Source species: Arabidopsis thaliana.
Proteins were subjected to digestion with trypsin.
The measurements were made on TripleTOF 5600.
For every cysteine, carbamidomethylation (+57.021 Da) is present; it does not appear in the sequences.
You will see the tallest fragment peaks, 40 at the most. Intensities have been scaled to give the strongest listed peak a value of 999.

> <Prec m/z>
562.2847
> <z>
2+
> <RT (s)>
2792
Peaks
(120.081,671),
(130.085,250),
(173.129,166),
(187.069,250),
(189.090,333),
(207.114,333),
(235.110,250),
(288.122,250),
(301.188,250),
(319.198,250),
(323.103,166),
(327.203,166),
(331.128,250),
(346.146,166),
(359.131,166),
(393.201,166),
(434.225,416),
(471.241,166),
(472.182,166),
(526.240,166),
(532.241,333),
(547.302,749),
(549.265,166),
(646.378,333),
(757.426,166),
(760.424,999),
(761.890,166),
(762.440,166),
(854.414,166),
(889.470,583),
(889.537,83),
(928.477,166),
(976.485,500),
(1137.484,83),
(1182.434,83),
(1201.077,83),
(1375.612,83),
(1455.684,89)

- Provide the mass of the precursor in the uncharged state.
  Take the m/z, subtract 1.00728, multiply what remains by 2, and you get 1122.555 Da.

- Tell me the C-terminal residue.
  Lysine, symbol K.

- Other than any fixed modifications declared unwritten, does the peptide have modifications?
  No, none.

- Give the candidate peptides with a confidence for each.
  FSENVLDATK [very strong]

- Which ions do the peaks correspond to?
  760.424 [y7], 547.302 [y5], 120.081 [imm(F)], 889.470 [y8], 976.485 [y9], 434.225 [y4], 207.114 [a2], 646.378 [y6], 130.085 [y1-NH3], 235.110 [b2], 288.122 [internal-DAT], 301.188 [y3-H2O], 319.198 [y3], 331.128 [internal-SEN], 327.203 [internal-NVL], 346.146 [b3-H2O]

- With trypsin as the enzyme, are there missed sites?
  Missed sites: 0.

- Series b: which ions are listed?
  b2.